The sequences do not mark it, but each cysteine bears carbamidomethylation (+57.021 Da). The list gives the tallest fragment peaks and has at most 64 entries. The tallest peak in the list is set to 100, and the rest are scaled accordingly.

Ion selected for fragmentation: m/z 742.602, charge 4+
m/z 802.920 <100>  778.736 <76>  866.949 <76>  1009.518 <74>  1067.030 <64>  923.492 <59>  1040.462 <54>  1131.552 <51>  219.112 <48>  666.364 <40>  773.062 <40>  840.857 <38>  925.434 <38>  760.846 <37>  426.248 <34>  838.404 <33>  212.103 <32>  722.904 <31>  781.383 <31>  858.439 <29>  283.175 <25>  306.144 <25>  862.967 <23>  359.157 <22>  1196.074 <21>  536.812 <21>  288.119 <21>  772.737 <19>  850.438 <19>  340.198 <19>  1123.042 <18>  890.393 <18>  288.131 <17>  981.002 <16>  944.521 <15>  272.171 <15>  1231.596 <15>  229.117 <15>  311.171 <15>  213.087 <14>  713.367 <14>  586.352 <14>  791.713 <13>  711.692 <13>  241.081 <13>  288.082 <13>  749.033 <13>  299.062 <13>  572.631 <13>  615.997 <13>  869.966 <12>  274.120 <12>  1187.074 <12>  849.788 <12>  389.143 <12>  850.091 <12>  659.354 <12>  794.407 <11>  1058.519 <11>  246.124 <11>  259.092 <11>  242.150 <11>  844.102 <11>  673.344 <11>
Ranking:
#1 FASAEAEEDGDLQCLCVKTTSQVRPR (prob. 0.99)
Theoretical neutral mass: 2966.3862 Da; Matched intensity: 57%; Cleavages seen: 17 of 25; Species: Homo sapiens; Neutral mass: 2966.379 Da; Residues whose order the peaks leave open: F1-A2, A4-E5, T19-R24, P25-R26
Assigned peaks: y13^2 (802.920), y14^2 (866.949), y17^2 (1009.518), y18^2 (1067.030), y15^2 (923.492), y19^2 (1131.552), b2 (219.112), y11^2 (666.364), y12^2 (722.904), y14-NH3^2 (858.439), b3 (306.144), int. ASAE (359.157), y20^2 (1196.074), y9^2 (536.812), int. SAE (288.119), y19-NH3^2 (1123.042), b3-H2O (288.131), y16^2 (981.002), y8 (944.521), y2 (272.171), y21^2 (1231.596), int. DL (229.117), y10^2 (586.352), y18^3 (711.692), int. EE-H2O (241.081), int. DGD (288.082), y15^3 (615.997), int. CL (274.120), y20-H2O^2 (1187.074), y13-NH3^2 (794.407), y18-NH3^2 (1058.519), int. EE (259.092), int. LQ (242.150), y17^3 (673.344)

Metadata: Taxonomy: Homo sapiens. The sample: clinical group: rheumatoid arthritis; material: CD14+ monocytes; method: LC-MS/MS Q Exactive. Frag. method: HCD.